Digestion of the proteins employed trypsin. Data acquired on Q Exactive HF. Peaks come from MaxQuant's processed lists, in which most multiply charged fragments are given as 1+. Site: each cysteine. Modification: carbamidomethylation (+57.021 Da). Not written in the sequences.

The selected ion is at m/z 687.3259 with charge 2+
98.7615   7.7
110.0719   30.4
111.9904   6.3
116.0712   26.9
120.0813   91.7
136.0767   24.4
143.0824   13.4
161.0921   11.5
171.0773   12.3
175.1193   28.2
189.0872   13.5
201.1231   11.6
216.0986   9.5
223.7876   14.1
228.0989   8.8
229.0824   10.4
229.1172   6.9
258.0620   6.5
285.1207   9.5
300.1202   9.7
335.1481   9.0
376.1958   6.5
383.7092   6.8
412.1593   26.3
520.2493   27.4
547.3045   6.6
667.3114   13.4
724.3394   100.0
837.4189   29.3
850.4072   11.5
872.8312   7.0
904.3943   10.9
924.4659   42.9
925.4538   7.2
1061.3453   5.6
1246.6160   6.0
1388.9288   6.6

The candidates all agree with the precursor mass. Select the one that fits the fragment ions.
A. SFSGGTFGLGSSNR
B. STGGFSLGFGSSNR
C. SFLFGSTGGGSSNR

Candidate B. How many b and y ions match? 4 for A, 8 for B and 3 for C.

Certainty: 99%
Annotation: 120.0813 is imm F, 161.0921 is a_2, 171.0773 is b_2-H2O, 175.1193 is y_1, 189.0872 is b_2, 201.1231 is internal SL, 216.0986 is internal TGG, 228.0989 is b_3-H2O, 285.1207 is b_4-H2O, 376.1958 is y_3, 520.2493 is y_5, 667.3114 is y_6, 724.3394 is y_7, 837.4189 is y_8, 924.4659 is y_9